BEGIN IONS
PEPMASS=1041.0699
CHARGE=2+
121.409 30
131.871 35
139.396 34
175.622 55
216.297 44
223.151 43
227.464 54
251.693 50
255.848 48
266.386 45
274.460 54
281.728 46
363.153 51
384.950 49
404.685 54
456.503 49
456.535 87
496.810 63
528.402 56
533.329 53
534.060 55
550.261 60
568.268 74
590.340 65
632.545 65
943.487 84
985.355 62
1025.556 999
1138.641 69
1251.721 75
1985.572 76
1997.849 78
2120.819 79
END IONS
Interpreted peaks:
* 1025.556 = y10
* 1138.641 = y11 +I
* 1251.721 = y12 +I
* 943.487 = b8
Best candidate: IVQQMTEIIPGLQGDLPTK, probability 0.60 / another sequence or form, probability 0.40
Precursor neutral mass: 2080.125 Da

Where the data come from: Sample from Arabidopsis thaliana. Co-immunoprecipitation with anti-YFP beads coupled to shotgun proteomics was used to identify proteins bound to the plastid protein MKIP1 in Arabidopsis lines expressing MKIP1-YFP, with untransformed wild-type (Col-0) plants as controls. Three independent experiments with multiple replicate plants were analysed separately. The sample: strain: Col-0; extract: anti-YFP co-immunoprecipitate. Digestion protease: trypsin. The mass spectrometer was Q Exactive. Note that fragments of known charge are reported as if singly charged.